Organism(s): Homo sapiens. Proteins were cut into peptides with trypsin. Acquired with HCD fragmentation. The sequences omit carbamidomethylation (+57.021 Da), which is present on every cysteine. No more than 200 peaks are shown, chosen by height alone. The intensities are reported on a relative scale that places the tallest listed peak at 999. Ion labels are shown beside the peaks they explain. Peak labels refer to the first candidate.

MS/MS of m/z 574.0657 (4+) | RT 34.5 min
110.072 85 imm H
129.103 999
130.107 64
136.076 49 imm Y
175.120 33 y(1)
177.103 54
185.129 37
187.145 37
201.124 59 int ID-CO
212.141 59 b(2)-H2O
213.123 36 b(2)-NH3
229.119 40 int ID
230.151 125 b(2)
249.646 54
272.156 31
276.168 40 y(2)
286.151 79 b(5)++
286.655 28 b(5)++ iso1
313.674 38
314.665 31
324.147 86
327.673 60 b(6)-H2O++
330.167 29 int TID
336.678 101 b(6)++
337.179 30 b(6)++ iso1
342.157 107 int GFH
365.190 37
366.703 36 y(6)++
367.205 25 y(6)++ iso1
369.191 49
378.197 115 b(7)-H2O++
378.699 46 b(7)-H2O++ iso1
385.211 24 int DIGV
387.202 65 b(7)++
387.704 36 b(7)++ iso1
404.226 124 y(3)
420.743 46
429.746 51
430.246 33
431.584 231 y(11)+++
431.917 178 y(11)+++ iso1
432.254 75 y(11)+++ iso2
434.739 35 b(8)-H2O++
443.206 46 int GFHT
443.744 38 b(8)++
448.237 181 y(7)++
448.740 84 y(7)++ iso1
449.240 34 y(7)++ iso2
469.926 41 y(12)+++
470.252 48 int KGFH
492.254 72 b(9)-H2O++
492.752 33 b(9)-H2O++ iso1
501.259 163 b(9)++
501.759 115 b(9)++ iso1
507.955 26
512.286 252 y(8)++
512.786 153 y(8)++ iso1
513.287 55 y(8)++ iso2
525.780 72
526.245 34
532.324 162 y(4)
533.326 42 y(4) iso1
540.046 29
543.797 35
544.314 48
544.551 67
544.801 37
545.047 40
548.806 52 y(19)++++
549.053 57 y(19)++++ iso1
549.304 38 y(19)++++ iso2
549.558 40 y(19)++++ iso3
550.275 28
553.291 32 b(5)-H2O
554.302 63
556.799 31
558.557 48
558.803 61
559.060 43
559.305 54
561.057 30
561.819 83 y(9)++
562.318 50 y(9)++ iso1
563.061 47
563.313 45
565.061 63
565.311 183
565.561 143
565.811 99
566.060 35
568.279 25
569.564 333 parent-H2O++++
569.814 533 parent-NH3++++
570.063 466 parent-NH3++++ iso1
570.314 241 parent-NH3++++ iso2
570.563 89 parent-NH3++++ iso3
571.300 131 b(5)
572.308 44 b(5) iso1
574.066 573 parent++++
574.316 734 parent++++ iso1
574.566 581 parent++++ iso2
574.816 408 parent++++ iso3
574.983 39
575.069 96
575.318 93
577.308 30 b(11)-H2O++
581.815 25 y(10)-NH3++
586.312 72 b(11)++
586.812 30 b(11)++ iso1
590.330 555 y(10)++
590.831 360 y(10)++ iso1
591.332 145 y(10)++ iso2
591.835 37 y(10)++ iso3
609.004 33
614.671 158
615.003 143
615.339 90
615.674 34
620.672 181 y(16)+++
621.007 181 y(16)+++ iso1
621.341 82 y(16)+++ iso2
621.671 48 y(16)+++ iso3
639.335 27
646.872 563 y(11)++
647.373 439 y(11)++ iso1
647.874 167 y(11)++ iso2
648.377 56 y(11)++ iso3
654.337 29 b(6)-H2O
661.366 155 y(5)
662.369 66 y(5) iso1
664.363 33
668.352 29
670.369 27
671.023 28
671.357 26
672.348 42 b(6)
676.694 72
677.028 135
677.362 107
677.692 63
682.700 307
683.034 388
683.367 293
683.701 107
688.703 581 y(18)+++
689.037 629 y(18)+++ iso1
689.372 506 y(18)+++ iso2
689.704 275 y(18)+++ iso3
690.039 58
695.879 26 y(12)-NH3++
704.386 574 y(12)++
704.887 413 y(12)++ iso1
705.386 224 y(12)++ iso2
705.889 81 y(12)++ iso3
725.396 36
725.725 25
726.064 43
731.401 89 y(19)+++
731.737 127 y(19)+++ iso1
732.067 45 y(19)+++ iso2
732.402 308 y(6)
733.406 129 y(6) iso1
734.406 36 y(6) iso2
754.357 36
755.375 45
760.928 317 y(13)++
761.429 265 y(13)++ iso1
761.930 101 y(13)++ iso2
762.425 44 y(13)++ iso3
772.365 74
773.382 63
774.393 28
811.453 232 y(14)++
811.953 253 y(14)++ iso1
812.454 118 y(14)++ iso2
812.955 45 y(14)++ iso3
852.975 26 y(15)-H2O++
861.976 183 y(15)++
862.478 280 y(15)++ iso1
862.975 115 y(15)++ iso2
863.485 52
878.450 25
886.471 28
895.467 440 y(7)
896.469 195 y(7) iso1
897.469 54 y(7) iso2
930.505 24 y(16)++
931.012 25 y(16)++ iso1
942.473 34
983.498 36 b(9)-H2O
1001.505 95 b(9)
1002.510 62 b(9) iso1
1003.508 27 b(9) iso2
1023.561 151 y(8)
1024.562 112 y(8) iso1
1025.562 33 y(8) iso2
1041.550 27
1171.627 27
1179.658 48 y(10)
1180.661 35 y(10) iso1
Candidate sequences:
* TKGFHTTIDIGVKYAEKQTR, probability 99%
PTMs: none
Chemical formula: C102H165N29O31
Calculated mass: 2292.2226 Da
From protein: Calponin-3 (CNN3, Q15417)
Protein positions: 131-150
Organism: Homo sapiens
Stretches of unproven order: G3-F4